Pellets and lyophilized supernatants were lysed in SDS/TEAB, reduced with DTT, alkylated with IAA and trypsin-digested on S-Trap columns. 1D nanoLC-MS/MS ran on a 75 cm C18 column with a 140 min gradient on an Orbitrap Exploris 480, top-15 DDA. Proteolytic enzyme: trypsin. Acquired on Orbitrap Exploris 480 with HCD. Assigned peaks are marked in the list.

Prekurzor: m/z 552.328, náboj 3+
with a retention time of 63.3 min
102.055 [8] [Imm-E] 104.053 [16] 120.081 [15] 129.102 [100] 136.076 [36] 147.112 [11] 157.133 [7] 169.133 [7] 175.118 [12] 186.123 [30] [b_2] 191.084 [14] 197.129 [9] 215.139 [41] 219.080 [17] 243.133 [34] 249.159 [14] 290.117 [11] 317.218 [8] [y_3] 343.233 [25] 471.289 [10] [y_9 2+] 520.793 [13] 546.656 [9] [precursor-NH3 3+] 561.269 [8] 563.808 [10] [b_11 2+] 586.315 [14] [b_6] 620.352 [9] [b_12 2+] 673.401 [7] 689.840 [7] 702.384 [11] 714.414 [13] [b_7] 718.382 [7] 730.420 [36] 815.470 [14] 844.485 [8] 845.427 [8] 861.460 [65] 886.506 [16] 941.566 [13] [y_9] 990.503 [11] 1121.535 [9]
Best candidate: KGGETLKPSIDLVGKI
Reliability: 0.90
Modifications: none
Explained intensity: 17%
Species: Bacteroides intestinalis
Precursor neutral mass: 1653.962 Da
Probably mixed in: LEMGSQLGLR/2 at m/z 552.30, with y_1 (175.118), b_2 (243.133), y_6 (673.401), y_7 (730.420), y_8 (861.460), y_9 (990.503)